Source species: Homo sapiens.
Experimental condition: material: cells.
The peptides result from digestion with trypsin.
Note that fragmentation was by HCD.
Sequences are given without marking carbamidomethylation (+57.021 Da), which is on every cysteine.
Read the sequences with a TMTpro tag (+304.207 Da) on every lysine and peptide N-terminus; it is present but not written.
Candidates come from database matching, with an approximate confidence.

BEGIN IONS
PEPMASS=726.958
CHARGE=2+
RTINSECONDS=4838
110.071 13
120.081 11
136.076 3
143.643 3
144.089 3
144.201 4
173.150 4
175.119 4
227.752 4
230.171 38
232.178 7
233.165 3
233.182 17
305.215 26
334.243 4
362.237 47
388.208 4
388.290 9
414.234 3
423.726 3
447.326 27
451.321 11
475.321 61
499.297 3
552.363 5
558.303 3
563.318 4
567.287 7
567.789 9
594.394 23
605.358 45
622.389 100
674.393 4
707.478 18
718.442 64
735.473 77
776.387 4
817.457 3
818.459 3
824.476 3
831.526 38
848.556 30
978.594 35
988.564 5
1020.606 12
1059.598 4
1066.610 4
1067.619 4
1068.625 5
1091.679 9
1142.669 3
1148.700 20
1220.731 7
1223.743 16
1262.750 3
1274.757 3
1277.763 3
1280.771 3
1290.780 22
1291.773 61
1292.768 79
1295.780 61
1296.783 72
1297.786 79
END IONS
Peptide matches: {"GLFIID[-18.0106]GK": 0.90}
Molecular formula: C57[13C]14H115N11[15N]4O16
Calculated monoisotopic mass: 1451.8997 Da
Backbone bonds with an ion: 6 of 7
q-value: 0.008
Protein match: Peroxiredoxin-2 (PRDX2, P32119)
Protein positions: 128-135
Neutral mass: 1451.901 Da
Order taken from the database: D6-G7
Identified fragments:
  622.389 b3
  735.473 b4
  718.442 y4
  475.321 b2
  362.237 b1
  605.358 y3
  831.526 y5
  978.594 y6
  848.556 b5
  447.326 a2
  305.215 tag ion
  594.394 a3
  707.478 a4
  120.081 imm. F
  451.321 y1
  1091.679 y7
  334.243 a1